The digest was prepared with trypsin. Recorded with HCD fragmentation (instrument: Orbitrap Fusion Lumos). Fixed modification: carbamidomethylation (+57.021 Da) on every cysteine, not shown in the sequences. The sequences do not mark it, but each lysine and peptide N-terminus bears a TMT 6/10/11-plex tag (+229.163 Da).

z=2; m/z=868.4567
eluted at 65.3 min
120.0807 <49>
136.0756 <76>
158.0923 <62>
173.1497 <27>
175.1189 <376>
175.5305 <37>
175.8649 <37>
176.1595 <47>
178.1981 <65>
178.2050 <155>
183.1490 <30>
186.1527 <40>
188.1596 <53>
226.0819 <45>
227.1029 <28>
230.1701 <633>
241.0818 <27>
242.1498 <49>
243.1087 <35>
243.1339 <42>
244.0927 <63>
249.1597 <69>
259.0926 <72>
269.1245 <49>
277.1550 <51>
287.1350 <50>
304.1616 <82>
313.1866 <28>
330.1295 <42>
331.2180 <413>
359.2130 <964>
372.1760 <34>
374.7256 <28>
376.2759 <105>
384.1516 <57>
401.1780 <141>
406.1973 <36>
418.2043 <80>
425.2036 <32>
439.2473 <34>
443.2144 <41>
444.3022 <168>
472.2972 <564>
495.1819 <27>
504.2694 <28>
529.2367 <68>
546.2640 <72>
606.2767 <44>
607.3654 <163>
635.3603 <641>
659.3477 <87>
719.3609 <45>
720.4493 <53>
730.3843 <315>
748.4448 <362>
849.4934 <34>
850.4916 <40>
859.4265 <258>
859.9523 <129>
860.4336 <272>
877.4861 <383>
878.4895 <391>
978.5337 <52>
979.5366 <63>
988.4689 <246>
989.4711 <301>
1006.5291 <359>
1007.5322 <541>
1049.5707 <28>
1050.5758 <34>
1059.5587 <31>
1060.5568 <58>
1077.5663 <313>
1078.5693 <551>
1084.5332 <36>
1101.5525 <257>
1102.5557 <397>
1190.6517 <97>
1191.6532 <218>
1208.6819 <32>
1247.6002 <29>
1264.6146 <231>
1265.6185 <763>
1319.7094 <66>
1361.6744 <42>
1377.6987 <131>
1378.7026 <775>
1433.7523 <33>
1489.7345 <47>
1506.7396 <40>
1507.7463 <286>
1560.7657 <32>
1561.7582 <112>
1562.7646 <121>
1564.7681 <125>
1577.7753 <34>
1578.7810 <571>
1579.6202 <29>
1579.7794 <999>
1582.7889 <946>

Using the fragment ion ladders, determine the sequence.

The 2+ precursor at m/z 868.4567 corresponds to a neutral mass of 1734.899 Da.

y series | from C-terminus | start H2O + H+ (19.018):
y1 175.1189: +156.1011 = R
y2 304.1616: +129.0427 = E
y3 418.2043: +114.0427 = N
y4 546.2640: +128.0597 = Q
y5 659.3477: +113.0837 = L/I
y6 730.3843: +71.0366 = A
y7 859.4265: +129.0422 = E
y8 988.4689: +129.0424 = E
y9 1101.5525: +113.0836 = L/I
y10 1264.6146: +163.0621 = Y
y11 1377.6987: +113.0841 = L/I
From the last y ion to the intact peptide (MH+): 358.21 = E with the terminal +229.16

b fragments, read from the N-terminus, starting with one proton (1.007):
b1 359.2130: +358.2057 = E with the terminal +229.16
b2 472.2972: +113.0842 = L/I
b3 635.3603: +163.0631 = Y
b4 748.4448: +113.0845 = L/I
b5 877.4861: +129.0413 = E
b6 1006.5291: +129.0430 = E
b7 1077.5663: +71.0372 = A
b8 1190.6517: +113.0854 = L/I

Peptide match ELYIEEALQNER; calc. mass 1734.899 Da. Telling L from I takes more than these masses.

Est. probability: 99%
Explained peaks: 359.2130: b1; 635.3603: b3; 230.1701: intact tag; 472.2972: b2; 331.2180: a1; 878.4895: b5 iso1; 877.4861: b5; 175.1189: y1; 748.4448: b4; 1006.5291: b6; 730.3843: y6; 1077.5663: b7; 989.4711: y8 iso1; 860.4336: y7 iso1; 859.4265: y7; 1101.5525: y9; 988.4689: y8; 1264.6146: y10; 444.3022: a2; 607.3654: a3; 401.1780: y3-NH3; 1377.6987: y11; 1190.6517: b8; 659.3477: y5; 304.1616: y2; 418.2043: y3; 136.0756: Y immonium; 259.0926: internal EE; 546.2640: y4; 249.1597: internal LY-CO; 529.2367: y4-NH3; 979.5366: a6 iso1; 244.0927: internal NE; 158.0923: y1-NH3; 720.4493: a4; 978.5337: a6; 277.1550: internal LY; 287.1350: y2-NH3; 242.1498: internal LQ; 226.0819: internal NE-H2O; 330.1295: internal EEA; 243.1339: internal IE; 443.2144: internal IEEA; 1084.5332: y9-NH3; 406.1973: internal YIE; 243.1087: internal QN; 849.4934: a5; 372.1760: internal IEE; 1050.5758: a7 iso1; 1059.5587: b7-H2O; 1247.6002: y10-NH3; 313.1866: internal ALQ; 1049.5707: a7; 241.0818: internal EE-H2O